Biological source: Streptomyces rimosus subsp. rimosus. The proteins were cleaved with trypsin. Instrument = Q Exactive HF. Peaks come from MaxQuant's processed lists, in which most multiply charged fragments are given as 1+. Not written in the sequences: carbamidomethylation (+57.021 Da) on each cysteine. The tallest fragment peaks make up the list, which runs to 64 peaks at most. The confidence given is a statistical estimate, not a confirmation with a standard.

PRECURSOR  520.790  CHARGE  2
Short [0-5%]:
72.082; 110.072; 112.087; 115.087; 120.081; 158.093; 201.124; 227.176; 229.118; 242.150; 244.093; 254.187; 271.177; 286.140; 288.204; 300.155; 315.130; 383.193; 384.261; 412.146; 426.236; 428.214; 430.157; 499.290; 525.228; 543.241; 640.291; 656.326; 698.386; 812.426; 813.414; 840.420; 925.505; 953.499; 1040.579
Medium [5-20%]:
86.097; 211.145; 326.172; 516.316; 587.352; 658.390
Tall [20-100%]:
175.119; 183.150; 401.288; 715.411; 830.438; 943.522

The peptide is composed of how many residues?
Residues: 10.

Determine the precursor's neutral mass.
Multiplying (m/z − 1.00728) by 2 gives a neutral mass of 1039.565 Da.

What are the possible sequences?
- PLDGAADLLR - almost certain

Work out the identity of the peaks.
86.10 [imm L/I], 112.09 [imm R-NH3], 158.09 [y1-NH3], 175.12 [y1], 183.15 [a2], 201.12 [internal LD-CO], 211.15 [b2], 227.18 [internal LL], 229.12 [internal LD], 244.09 [internal DGA], 271.18 [y2-NH3], 286.14 [internal LDG], 288.20 [y2], 300.16 [internal ADL], 315.13 [internal DGAA], 326.17 [b3], 383.19 [b4], 384.26 [y3-NH3], 401.29 [y3], 499.29 [y4-NH3], 516.32 [y4], 587.35 [y5], 640.29 [b7], 658.39 [y6], 698.39 [y7-NH3], 715.41 [y7], 812.43 [y8-H2O], 813.41 [y8-NH3], 830.44 [y8], 925.51 [y9-H2O], 943.52 [y9], 1040.58 [p]

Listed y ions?
y1, y2, y3, y4, y5, y6, y7, y8 and y9.

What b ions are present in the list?
b2, b3, b4 and b7.

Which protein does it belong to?
Phosphoglycolate phosphatase (gph1, A0ABY3YVZ8), residues 87 to 96.